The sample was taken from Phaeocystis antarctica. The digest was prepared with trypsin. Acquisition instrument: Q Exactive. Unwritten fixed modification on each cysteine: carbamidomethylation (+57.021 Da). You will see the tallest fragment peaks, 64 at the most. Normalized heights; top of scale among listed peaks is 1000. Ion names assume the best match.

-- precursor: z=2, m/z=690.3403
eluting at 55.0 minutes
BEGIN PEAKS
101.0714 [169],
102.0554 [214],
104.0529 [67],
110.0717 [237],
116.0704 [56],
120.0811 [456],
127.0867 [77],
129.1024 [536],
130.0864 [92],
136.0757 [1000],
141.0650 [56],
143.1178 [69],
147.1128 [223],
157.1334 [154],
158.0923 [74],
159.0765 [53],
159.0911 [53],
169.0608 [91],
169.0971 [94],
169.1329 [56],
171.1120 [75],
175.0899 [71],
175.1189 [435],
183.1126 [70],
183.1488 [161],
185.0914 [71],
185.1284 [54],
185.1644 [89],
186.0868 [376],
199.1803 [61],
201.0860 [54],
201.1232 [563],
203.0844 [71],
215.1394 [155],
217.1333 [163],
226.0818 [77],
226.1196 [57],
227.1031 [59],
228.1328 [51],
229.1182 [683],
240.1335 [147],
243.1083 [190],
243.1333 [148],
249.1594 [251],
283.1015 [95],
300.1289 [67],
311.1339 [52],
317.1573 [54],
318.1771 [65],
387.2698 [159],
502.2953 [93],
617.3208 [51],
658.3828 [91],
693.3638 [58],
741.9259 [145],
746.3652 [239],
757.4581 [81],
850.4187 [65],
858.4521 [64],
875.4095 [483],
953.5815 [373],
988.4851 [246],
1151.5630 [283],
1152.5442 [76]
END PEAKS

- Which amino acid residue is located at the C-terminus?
  That is arginine (R).

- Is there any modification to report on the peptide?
  No, none.

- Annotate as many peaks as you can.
  175.12 -> y1; 387.27 -> y3; 502.30 -> y4; 617.32 -> y5; 746.37 -> y6; 875.41 -> y7; 988.49 -> y8; 1151.56 -> y9; 229.12 -> b2; 158.09 -> y1-NH3; 201.12 -> a2; 102.06 -> Imm-E; 136.08 -> Imm-Y

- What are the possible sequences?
  VEYLEEDDIVR
Match confidence: secure
Apparently also in the isolation window: GQNQPVVNLLNGK (2+, m/z 690.88): 147.11 -> y1; 186.09 -> b2; 300.13 -> b3; 318.18 -> y3; 658.38 -> y6; 757.46 -> y7